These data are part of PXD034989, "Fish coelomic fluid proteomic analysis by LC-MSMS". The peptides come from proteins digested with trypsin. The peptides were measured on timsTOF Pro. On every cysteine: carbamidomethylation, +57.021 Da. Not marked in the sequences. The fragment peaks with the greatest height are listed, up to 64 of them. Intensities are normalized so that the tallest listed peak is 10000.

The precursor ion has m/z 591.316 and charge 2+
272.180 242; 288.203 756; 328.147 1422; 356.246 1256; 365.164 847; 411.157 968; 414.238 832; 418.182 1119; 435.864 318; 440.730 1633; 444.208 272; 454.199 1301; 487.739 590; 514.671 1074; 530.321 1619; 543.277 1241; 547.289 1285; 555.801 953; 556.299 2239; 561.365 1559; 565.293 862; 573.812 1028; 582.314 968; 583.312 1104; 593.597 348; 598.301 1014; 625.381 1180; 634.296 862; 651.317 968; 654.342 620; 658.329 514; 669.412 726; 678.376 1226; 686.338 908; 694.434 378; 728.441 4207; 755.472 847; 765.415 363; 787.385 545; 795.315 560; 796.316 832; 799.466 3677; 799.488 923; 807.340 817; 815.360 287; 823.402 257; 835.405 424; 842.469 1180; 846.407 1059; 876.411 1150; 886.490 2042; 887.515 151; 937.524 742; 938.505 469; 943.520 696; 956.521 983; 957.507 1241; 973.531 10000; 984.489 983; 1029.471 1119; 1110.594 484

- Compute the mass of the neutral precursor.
  1180.617 Da, found by subtracting 1.00728 from the m/z and multiplying the difference by 2.

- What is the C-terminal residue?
  Residue: arginine (R).

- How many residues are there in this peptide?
  11 residues.

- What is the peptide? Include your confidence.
  AHSSAPTIELR (almost certain, 99%)

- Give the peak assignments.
  288.203 y2; 365.164 b4-H2O; 454.199 b5; 530.321 y4; 547.289 y10-NH3++; 555.801 y10++; 582.314 parent-H2O++; 634.296 b7-H2O; 728.441 y6; 799.466 y7; 876.411 b9-H2O; 886.490 y8; 956.521 y9-NH3; 973.531 y9; 1110.594 y10